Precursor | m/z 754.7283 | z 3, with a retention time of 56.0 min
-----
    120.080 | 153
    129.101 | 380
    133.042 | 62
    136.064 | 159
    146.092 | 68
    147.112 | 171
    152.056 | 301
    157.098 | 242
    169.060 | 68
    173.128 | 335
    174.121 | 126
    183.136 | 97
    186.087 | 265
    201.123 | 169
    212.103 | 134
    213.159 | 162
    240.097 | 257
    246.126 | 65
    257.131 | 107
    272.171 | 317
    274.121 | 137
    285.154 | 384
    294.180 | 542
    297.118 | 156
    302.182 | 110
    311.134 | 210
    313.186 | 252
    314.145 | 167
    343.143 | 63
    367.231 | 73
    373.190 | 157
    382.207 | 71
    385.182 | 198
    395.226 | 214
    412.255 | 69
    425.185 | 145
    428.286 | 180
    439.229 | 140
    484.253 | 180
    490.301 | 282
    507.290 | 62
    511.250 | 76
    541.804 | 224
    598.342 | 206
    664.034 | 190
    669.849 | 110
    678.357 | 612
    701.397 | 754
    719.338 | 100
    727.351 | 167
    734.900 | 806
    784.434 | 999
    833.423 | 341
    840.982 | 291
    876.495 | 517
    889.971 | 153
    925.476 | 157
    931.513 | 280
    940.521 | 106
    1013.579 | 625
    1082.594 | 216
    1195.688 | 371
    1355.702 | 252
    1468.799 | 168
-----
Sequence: VGQQAIVLC[+57.0215]IS[+79.9663]PSKPNPVFK
Est. probability: 99%
Matched intensity: 73%
Bonds covered: 12 of 19
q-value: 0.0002
Species: Homo sapiens
Peak labels: [(147.112, "y1"), (294.180, "y2"), (490.301, "y4"), (701.397, "y6"), (1013.579, "y9"), (507.290, "y9++"), (727.351, "y12++"), (833.423, "y14++"), (889.971, "y15++"), (925.476, "y16++"), (157.098, "b2"), (285.154, "b3"), (484.253, "b5"), (1082.594, "b10"), (541.804, "y10-H3PO4++"), (1195.688, "y11-H3PO4"), (598.342, "y11-H3PO4++"), (1355.702, "y12-H3PO4"), (678.357, "y12-H3PO4++"), (1468.799, "y13-H3PO4"), (734.900, "y13-H3PO4++"), (784.434, "y14-H3PO4++"), (840.982, "y15-H3PO4++"), (876.495, "y16-H3PO4++"), (940.521, "y17-H3PO4++"), (129.101, "a2"), (186.087, "int(GQ)"), (212.103, "int(PN)"), (213.159, "int(IV)"), (246.126, "int(LC[+57.0215]-CO)"), (274.121, "int(LC[+57.0215])"), (313.186, "int(QAI)"), (314.145, "int(GQQ)"), (373.190, "int(VLC[+57.0215])"), (385.182, "int(GQQA)"), (412.255, "int(QAIV)"), (120.080, "imm(F)"), (133.042, "imm(C(cam))")]

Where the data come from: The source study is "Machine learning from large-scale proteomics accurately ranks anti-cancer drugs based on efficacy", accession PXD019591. Source species: Homo sapiens. The protease here was trypsin. The experiment used Q Exactive Plus as its mass spectrometer.